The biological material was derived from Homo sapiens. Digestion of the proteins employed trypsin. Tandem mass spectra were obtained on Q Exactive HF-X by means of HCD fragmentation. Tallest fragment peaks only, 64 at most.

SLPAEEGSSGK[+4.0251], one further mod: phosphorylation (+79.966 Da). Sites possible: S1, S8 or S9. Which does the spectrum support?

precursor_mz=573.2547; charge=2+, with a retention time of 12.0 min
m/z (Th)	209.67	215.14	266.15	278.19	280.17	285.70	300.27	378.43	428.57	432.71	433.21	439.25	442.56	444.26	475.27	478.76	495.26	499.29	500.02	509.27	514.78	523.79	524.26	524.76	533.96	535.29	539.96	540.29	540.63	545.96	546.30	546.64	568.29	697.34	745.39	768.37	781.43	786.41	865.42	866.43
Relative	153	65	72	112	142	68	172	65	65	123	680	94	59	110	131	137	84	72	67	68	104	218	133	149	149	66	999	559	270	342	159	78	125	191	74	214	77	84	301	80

Checked against y9^2 at 433.21, y8 at 768.37 and y9 at 865.42: S1 fits, no fit for S8. For y9^2 at 433.21, y8 at 768.37 and y9 at 865.42, S1 gives a match and placement on S9 gives none. The modification lies on S1, hence S[+79.9663]LPAEEGSSGK[+4.0251].

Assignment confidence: confident, 99%
Ion assignments: y5 at 439.25 | y6 at 568.29 | y7 at 697.34 | y8 at 768.37 | y9 at 865.42 | y9^2 at 433.21 | b3-H3PO4 at 280.17 | precursor-H3PO4^2 at 524.26 | precursor-H3PO4^2 13C at 524.76